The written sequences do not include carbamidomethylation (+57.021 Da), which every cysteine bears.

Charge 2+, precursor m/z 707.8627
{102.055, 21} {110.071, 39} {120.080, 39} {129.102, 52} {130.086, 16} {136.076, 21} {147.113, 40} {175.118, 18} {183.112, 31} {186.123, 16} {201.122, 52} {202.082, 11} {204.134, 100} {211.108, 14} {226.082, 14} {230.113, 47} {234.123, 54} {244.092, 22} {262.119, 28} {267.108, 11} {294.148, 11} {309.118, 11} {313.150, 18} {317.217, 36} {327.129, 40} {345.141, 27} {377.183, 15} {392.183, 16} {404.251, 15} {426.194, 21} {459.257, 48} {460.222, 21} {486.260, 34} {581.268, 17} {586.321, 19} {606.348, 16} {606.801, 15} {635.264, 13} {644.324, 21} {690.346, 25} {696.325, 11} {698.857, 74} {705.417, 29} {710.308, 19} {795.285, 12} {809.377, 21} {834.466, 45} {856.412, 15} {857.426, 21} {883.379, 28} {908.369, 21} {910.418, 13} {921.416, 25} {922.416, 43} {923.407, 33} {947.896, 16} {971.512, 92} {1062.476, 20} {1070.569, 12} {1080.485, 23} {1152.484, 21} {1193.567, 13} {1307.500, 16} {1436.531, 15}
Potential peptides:
#1 ENTVHEVTTSIGK (0.99)
Modified residues: none | Calculated mass: 1413.7100 Da | Explained intensity: 57% | Bonds covered: 11 of 12 | Observed mass: 1413.711 Da | Cleavage: one end was not made by the enzyme | Residues whose order the peaks leave open: E1-N2
Peak assignments:
102.06  a1
110.07  imm(H)
129.10  y1-H2O
130.09  y1-NH3
147.11  y1
183.11  internal TV-H2O
186.12  y2-H2O
201.12  internal TV
204.13  y2
226.08  b2-H2O
244.09  b2
267.11  internal HE
317.22  y3
327.13  b3-H2O
345.14  b3
404.25  y4
426.19  b4-H2O
486.26  y9 2+
581.27  b5
586.32  y11 2+
606.35  y6
698.86  prec-H2O 2+
705.42  y7
710.31  b6
809.38  b7
834.47  y8
910.42  b8
971.51  y9
1070.57  y10
1080.49  b10-H2O
1193.57  b11-H2O

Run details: The sample was digested using trypsin. Note that fragmentation was by HCD.